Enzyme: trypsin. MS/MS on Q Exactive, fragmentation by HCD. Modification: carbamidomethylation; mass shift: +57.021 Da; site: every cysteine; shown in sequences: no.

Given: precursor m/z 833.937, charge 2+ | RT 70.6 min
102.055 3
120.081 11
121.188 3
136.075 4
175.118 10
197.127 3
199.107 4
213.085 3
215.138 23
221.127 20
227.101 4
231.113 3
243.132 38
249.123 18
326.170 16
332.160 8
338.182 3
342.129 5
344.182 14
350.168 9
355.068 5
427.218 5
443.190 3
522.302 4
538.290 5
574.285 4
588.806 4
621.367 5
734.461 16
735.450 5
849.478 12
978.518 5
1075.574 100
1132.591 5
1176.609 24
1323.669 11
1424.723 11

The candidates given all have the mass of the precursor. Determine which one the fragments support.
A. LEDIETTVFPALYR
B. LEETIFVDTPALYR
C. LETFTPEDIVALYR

(C)

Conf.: 99%
Matched peaks: 175.118 y1, 338.182 y2, 522.302 y4, 621.367 y5, 734.461 y6, 849.478 y7, 978.518 y8, 1075.574 y9, 538.290 y9++, 1176.609 y10, 588.806 y10++, 1323.669 y11, 1424.723 y12, 243.132 b2, 344.182 b3, 326.170 b3-H2O, 574.285 b5-H2O, 215.138 a2, 199.107 internal-TP, 221.127 internal-TF-CO, 227.101 internal-PE, 231.113 internal-TF-H2O, 249.123 internal-TF, 332.160 internal-TFT-H2O, 342.129 internal-PED, 350.168 internal-TFT, 102.055 Imm-E, 120.081 Imm-F, 136.075 Imm-Y